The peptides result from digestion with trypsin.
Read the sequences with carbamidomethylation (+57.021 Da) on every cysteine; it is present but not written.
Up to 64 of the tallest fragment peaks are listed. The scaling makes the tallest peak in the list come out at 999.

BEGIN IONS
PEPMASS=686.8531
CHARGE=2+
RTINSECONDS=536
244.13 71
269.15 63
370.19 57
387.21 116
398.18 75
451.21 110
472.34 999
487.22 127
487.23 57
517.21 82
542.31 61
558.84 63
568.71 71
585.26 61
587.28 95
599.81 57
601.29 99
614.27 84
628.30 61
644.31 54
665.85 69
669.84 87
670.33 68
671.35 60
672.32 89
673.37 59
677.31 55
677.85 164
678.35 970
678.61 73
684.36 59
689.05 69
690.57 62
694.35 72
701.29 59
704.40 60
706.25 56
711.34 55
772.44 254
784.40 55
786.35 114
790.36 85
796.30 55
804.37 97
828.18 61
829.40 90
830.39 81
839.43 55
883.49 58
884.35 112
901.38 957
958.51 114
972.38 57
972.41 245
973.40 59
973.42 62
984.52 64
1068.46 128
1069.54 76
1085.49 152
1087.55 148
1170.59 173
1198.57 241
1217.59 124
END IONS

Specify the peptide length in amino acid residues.
It has 11 residues.

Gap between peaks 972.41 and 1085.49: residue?
The two peaks differ by 113.08; this matches leucine or isoleucine (L/I), residue mass 113.08.

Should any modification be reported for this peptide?
No modifications to list.

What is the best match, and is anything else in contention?
REEWANDALLR
Conf.: 0.99
Next best: nothing close

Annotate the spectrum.
772.44 (y7), 958.51 (y8), 1087.55 (y9), 672.32 (b5), 786.35 (b6), 901.38 (b7), 972.41 (b8), 1085.49 (b9), 1198.57 (b10), 599.81 (b10²⁺), 684.36 (y6-NH3), 1069.54 (y9-H2O), 884.35 (b7-NH3), 1068.46 (b9-NH3), 644.31 (a5), 1170.59 (a10), 677.85 (p-H2O²⁺), 678.35 (p-NH3²⁺)

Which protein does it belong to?
Ecto-ADP-ribosyltransferase 3 (Art3, Q8R2G4), residues 57 to 67.

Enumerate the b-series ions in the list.
b5, b6, b7, b8, b9 and b10.